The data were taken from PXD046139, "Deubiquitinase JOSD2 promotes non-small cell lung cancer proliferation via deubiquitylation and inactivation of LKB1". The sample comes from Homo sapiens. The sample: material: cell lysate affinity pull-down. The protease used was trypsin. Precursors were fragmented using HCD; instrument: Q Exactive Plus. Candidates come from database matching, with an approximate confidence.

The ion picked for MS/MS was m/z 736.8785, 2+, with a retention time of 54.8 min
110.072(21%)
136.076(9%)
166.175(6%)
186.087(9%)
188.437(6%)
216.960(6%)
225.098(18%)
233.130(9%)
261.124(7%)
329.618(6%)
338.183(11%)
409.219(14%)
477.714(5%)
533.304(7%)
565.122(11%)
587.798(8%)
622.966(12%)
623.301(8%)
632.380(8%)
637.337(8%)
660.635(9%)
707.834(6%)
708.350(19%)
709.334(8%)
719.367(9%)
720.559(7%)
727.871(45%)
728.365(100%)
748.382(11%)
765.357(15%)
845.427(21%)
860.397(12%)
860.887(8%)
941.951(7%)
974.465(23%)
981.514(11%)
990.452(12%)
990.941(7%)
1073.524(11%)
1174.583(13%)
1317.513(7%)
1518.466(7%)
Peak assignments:
* 110.072 = immonium H
* 186.087 = b2
* 409.219 = y3
* 587.798 = y10 2+
* 637.337 = y5
* 727.871 = precursor-H2O 2+
* 728.365 = precursor-NH3 2+
* 845.427 = y7
* 974.465 = y8
* 1073.524 = y9
* 1174.583 = y10
Possible identities: {"QGLTVEHAIDSFR": "almost certain, 99%"}
PTMs: none
Calculated monoisotopic mass: 1471.7419 Da
Precursor mass error: +0.3 ppm
Intensity explained: 49%
Protein match: U4/U6.U5 tri-snRNP-associated protein 1 (SART1, O43290)
Location: 255-267
Measured neutral mass: 1471.742 Da
Specificity: one end was not made by the enzyme
Order not fixed by the main ion series: Q1-G2, H7-A8, I9-D10, S11-R13